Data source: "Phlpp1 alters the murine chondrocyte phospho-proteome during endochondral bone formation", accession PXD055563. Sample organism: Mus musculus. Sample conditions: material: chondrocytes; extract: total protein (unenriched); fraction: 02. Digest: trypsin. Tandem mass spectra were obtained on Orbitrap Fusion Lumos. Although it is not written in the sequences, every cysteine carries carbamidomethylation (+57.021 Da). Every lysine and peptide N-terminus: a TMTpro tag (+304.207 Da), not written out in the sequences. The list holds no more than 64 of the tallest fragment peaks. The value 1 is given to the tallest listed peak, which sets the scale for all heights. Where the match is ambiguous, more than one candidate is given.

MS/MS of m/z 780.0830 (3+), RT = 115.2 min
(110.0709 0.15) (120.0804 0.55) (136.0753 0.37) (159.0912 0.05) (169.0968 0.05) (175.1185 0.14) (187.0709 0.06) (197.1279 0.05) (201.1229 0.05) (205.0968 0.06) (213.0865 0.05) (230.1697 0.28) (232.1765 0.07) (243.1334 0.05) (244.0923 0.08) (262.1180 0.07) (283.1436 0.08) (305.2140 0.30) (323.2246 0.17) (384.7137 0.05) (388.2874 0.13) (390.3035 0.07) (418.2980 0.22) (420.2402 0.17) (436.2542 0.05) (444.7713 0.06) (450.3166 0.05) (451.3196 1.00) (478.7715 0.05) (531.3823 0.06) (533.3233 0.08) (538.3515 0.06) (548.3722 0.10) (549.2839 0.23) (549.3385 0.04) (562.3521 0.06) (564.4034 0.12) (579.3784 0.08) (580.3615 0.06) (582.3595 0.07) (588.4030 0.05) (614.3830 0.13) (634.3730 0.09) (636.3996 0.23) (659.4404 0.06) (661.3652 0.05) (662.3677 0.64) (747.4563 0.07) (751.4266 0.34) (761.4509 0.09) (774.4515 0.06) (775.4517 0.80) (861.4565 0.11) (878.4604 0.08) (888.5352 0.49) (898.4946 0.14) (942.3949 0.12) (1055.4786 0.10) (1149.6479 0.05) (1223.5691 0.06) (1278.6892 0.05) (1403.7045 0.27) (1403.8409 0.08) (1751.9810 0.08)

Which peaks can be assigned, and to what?
- 451.3196: y1+ +K
- 579.3784: y2+ +Q
- 636.3996: y3+ +G
- 420.2402: b1+ +D
- 549.2839: b2+ +E
- 662.3677: b3+ +L
- 775.4517: b4+ +I
- 888.5352: b5+ +L
- 1149.6479: b8+ +FGG
- 1278.6892: b9+ +E
- 562.3521: y2-NH3+
- 634.3730: a3+
- 747.4563: a4+
- 187.0709: GE internal
- 205.0968: FG internal
- 243.1334: EL internal
- 244.0923: GGE internal
- 262.1180: FN internal
- 120.0804: F immonium
- 136.0753: Y immonium
- 305.2140: tag ion

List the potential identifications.
DELILFGGEYFNGQK
Confidence in the match: 0.90

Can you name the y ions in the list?
y1, y2 and y3.

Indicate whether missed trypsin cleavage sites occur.
No missed cleavages.